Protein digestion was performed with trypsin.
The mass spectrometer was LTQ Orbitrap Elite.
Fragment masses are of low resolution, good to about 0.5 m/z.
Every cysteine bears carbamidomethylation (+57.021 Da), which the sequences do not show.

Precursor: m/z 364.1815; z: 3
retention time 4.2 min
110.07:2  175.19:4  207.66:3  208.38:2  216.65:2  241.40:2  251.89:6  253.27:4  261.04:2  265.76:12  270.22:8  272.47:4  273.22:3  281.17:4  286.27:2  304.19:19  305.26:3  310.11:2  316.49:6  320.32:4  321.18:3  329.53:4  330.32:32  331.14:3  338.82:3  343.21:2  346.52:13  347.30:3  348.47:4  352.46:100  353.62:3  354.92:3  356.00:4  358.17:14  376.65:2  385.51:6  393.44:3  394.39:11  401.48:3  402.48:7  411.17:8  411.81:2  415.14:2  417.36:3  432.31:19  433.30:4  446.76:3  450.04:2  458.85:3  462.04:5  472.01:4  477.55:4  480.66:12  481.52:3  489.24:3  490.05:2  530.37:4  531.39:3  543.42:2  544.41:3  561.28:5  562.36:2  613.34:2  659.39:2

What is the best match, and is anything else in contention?
LRMEEQER
How sure: 0.99

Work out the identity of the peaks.
175.19 y_1; 265.76 b_4(2+); 270.22 b_2; 281.17 y_4(2+); 304.19 y_2; 330.32 b_5(2+); 358.17 precursor-H2O(3+); 394.39 b_6(2+); 411.17 y_6(2+); 432.31 y_3; 433.30 y_3 isotope; 480.66 y_7-NH3(2+) or y_7-H2O(2+); 489.24 y_7(2+); 530.37 b_4; 561.28 y_4; 562.36 y_4 isotope; 659.39 b_5

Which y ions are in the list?
y1, y2, y3, y4, y6 and y7.

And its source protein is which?
Uncharacterized protein (TB927.1.1390, Q4GZ80), residues 171 to 178.

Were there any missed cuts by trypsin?
The chain stayed uncut after R2, which makes 1.

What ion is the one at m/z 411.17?
mz=411.17; ion=y_6(2+); description=the last 6 residues (MEEQER), charge 2+